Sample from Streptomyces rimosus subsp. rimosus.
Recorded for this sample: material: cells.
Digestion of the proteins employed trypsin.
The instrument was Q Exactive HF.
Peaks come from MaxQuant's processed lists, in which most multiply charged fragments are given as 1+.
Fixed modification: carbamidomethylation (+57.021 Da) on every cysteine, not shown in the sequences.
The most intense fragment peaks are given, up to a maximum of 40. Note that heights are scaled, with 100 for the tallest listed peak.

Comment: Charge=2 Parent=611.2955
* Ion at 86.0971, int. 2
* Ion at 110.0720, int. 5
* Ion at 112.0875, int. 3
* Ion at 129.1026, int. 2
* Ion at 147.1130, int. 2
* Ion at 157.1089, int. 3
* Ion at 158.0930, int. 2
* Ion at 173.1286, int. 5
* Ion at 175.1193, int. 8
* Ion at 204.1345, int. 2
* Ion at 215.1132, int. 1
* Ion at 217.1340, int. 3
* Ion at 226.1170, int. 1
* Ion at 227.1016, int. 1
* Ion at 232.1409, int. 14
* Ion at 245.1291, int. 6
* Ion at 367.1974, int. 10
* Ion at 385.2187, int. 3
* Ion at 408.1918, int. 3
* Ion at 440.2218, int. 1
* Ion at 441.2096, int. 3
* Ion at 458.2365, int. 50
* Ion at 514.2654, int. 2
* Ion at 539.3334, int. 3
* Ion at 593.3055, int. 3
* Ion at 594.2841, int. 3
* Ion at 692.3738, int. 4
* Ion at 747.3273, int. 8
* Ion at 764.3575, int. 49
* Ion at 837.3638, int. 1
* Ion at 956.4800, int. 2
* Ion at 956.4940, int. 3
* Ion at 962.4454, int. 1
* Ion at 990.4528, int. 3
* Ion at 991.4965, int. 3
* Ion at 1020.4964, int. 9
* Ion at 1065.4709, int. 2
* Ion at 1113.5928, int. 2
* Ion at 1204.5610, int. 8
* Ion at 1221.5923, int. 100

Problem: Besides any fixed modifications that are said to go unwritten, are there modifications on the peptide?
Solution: No.

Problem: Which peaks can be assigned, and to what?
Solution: 175.12 (y1), 232.14 (y2), 458.24 (y4), 837.36 (y7), 385.22 (b3), 764.36 (b6), 990.45 (b8), 157.11 (y1-H2O), 158.09 (y1-NH3), 215.11 (y2-NH3), 440.22 (y4-H2O), 441.21 (y4-NH3), 747.33 (b6-NH3), 1221.59 (precursor), 227.10 (internal PE), 112.09 (imm. R-NH3)

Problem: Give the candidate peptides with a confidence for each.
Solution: RVEYTDPEGR (99%)

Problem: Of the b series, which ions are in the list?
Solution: b3, b6 and b8.

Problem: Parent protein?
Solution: NADH dehydrogenase (ndh, A0ABY3YU93), residues 94 to 103.

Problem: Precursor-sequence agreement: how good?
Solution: Expected m/z 611.2966; deviation -1.7 ppm.